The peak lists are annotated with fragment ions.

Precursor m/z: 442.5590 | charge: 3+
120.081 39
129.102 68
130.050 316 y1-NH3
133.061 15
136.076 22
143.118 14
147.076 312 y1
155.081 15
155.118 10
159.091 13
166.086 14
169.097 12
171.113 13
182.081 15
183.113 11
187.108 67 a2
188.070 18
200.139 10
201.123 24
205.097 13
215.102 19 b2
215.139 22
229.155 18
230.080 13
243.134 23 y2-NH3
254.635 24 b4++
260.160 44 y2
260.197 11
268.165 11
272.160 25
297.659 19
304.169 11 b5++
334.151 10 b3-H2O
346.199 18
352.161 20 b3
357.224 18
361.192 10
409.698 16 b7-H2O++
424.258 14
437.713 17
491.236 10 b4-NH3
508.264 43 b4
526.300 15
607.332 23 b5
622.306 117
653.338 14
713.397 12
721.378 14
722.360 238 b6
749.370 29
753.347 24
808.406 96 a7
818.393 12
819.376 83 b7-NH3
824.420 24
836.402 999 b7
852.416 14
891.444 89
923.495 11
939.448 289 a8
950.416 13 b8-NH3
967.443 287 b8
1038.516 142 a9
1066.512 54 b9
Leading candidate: DVHRVDNMVIQ (confident)
Modified residues: none | Formula: C55H92N18O18S | Mass error: -0.5 ppm | Share of listed intensity explained: 78% | Bonds covered: 9 of 10

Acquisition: The biological material was derived from Caenorhabditis elegans. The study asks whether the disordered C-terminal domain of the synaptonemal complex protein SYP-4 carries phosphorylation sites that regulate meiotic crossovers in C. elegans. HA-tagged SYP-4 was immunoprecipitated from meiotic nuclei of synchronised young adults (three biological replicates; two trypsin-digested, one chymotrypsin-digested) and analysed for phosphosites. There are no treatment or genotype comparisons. Conditions of this sample: strain: syp-4::ha(ie29); gfp::cosa-1(meIs8); genotype: HA-tagged SYP-4, GFP-tagged COSA-1; material: meiotic nuclei from germline; time: young adult (48 hours after L1); medium: peptone-enriched nematode growth medium with E. coli OP50; treatment: bait: anti-HA antibody (SYP-4::HA); extract: anti-HA immunoprecipitation, in-gel digestion. Protein cleavage by chymotrypsin.